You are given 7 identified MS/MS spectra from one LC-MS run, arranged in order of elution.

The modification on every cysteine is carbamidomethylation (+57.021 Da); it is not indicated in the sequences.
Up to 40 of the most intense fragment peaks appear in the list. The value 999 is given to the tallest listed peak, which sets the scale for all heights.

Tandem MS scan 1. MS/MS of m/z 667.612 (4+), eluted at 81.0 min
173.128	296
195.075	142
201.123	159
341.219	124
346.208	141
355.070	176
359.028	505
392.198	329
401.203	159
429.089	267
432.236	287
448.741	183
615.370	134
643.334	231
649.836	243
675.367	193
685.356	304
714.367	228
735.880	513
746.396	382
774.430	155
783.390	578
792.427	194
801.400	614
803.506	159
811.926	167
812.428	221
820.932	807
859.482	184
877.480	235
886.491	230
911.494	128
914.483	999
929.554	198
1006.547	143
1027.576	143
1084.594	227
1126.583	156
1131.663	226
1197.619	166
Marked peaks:
173.128 → int SL-CO
201.123 → int SL
346.208 → y3
392.198 → b7-H2O++
401.203 → b7++
432.236 → b3
448.741 → b8-H2O++
643.334 → b5
649.836 → y12++
675.367 → y6
685.356 → y13++
714.367 → b6
735.880 → y14++
774.430 → y7
783.390 → b7-H2O
792.427 → y15++
801.400 → b7
811.926 → y16-H2O++
812.428 → y16-H2O++ isotope
820.932 → y16++
877.480 → y17++
886.491 → a8
911.494 → y8
914.483 → b8
1027.576 → b9
1084.594 → b10
1126.583 → y10
1197.619 → y11
Top hit: RQFPNASLIGLTATATNHVLTDAQK 99%
Elemental formula: C116H191N35O37 | Calculated mass: 2666.4140 Da

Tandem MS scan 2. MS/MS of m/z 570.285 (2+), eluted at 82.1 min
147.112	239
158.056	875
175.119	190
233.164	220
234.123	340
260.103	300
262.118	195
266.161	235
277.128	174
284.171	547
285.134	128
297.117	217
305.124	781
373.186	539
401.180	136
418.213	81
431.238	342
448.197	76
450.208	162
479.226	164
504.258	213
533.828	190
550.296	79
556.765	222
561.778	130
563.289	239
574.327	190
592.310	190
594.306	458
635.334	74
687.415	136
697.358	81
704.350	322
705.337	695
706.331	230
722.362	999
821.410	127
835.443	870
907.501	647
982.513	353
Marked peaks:
147.112 → y1
158.056 → b1
266.161 → y2-H2O
277.128 → a2
284.171 → y2
285.134 → int FH
305.124 → b2
401.180 → b3-NH3
418.213 → b3
431.238 → y3
448.197 → int YFH
561.778 → precursor-NH3++
594.306 → y4
705.337 → y5-NH3
722.362 → y5
835.443 → y6
982.513 → y7
Top hit: [+43.0058]-NFIQYFHK 99%
Elemental formula: C55H74N14O13 | Calculated mass: 1138.5560 Da

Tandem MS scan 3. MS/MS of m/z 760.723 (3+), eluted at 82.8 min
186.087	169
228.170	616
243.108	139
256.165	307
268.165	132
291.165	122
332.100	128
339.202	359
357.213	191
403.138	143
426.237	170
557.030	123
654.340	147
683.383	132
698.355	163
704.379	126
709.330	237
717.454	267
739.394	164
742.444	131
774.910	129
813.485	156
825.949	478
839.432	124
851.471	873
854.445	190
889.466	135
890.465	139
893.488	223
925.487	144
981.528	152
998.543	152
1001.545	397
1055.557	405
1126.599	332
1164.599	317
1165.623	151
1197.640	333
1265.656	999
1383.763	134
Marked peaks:
186.087 → b2
243.108 → b3
268.165 → int PVA
332.100 → int GCN
357.213 → int VASV
403.138 → b4
426.237 → y8++
683.383 → y6
825.949 → y17++
851.471 → y8
998.543 → y9
1055.557 → y10
1126.599 → y11
1197.640 → y12
Top hit: [+43.0058]-AAGCNIPVASVAAGFPAGQTHLK 99%
Elemental formula: C99H158N30O30S | Calculated mass: 2279.1481 Da

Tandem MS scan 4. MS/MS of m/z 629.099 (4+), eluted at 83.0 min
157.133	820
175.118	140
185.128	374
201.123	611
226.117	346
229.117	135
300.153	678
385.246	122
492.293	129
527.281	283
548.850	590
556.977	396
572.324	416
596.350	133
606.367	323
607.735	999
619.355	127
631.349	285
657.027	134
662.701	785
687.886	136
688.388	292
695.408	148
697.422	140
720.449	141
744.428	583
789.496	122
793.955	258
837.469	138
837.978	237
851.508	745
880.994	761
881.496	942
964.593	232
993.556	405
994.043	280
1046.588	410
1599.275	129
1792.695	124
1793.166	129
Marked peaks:
157.133 → a2
185.128 → b2
201.123 → int LD-CO
226.117 → int PQ
229.117 → int LD
300.153 → b3
527.281 → b5
596.350 → y5
631.349 → y11++
662.701 → y18+++
687.886 → y12++
688.388 → y12++ isotope
744.428 → y13++
793.955 → y14++
837.469 → y15++
837.978 → y15++ isotope
851.508 → y8
880.994 → y16++
881.496 → y16++ isotope
964.593 → y9
993.556 → y18++
Top hit: ALDINPQSSVLLCHIGVVQHALK selected as M+1 90%
Elemental formula: C111H186N32O32S | Calculated mass: 2511.3632 Da

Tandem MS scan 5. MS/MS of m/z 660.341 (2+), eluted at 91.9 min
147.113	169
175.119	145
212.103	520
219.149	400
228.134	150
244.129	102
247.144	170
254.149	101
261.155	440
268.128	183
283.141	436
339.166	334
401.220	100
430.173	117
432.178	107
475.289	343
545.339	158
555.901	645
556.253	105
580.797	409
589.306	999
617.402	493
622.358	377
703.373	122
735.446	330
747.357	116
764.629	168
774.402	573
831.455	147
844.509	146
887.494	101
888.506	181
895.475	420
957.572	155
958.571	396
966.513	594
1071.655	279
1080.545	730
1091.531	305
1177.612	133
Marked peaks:
147.113 → y1
212.103 → int PN
228.134 → int IN
244.129 → y2-NH3
261.155 → y2
283.141 → int PNA
475.289 → y4
556.253 → int PNACL
580.797 → y10-NH3++
589.306 → y10++
622.358 → y5
735.446 → y6
895.475 → y7
966.513 → y8
1080.545 → y9
1177.612 → y10
Top hit: [+43.0058]-VPNACLFTINK 99%
Elemental formula: C58H94N16O17S | Calculated mass: 1318.6704 Da

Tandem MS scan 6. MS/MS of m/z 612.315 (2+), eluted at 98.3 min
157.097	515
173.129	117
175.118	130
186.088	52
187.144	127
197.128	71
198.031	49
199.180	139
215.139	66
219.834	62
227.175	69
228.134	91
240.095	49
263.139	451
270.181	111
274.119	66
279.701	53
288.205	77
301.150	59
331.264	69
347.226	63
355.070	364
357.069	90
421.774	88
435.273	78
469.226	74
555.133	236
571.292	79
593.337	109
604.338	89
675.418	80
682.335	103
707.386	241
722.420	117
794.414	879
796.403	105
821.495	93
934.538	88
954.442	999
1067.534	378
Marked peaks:
157.097 → b1
175.118 → y1
270.181 → b2
288.205 → y2
435.273 → y3
593.337 → y5
707.386 → y6
794.414 → y7
954.442 → y8
1067.534 → y9
Top hit: [+43.0058]-LLCSNSAFLR 99%
Elemental formula: C52H86N16O16S | Calculated mass: 1222.6128 Da

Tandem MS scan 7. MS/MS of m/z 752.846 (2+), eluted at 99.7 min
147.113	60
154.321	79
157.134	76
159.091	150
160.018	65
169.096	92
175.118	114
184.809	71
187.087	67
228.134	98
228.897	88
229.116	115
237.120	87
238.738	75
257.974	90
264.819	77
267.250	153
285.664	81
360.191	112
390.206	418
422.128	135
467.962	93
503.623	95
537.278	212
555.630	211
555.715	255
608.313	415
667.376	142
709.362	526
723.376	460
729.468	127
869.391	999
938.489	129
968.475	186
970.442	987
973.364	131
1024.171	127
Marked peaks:
175.118 → y1
360.191 → a3
390.206 → y4
537.278 → y5
608.313 → y6
709.362 → y7
869.391 → y8
970.442 → y9
Top hit: [-17.0265]-QLYFTCTAFGASR 99%
Elemental formula: C68H97N17O20S | Calculated mass: 1503.6816 Da

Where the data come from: The sample derives from Homo sapiens. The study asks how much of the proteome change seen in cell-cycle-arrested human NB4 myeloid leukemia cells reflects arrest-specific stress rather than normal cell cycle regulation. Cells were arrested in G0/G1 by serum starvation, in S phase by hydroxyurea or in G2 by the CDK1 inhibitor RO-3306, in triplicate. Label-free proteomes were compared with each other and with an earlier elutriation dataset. Experimental condition: strain: NB4; material: cells; medium: RPMI-1640; method: label-free nanoLC-MS/MS, Q Exactive, Top10 HCD. Protease for the digest: trypsin. Fragmented using HCD.